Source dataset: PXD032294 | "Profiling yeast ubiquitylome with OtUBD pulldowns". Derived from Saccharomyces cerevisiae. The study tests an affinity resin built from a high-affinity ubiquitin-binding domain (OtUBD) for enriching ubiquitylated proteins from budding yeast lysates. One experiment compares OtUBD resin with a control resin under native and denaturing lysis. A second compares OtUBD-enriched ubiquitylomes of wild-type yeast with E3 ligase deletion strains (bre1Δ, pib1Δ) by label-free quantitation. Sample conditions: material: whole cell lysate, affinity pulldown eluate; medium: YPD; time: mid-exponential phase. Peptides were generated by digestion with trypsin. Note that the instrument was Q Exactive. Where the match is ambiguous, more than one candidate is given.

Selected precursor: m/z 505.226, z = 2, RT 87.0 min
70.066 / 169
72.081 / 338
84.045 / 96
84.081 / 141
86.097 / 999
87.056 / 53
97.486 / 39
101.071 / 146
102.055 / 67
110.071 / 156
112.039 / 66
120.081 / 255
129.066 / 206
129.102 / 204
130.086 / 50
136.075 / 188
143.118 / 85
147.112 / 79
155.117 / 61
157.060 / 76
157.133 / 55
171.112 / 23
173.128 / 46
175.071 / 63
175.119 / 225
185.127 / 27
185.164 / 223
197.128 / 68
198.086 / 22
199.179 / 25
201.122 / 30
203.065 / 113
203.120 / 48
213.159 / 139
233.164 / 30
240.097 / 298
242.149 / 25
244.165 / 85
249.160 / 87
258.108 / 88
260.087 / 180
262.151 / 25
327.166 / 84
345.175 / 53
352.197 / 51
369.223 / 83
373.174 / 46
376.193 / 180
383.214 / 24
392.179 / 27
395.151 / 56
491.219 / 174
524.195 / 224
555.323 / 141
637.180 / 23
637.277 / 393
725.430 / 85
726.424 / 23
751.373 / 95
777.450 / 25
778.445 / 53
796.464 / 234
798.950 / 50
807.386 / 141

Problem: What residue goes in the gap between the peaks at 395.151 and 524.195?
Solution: The gap amounts to 129.044; the matching residue is glutamate (E) at residue mass 129.043.

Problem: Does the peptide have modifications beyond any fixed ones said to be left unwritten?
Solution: Yes, the following: methylthio (MMTS) blocking on C7.

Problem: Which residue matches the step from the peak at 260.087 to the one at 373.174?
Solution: The step is 113.087; leucine or isoleucine (L/I) has residue mass 113.084 and matches it.

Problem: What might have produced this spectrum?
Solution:
- SDGLIEC[Methylthio]AR	99%

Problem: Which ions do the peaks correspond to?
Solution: immonium E-H2O (84.045); immonium L/I (86.097); immonium E (102.055); a2 (175.071); y1 (175.119); b2 (203.065); b3 (260.087); a4 (345.175); b4 (373.174); y3 (395.151); y4 (524.195); y5 (637.277); y7 (807.386)
Probable co-eluting peptide: VLAGISVPPR, 2+, precursor 504.81. Ions: b2 (213.159); y3 (369.223); y5 (555.323); y7 (725.430); y8 (796.464)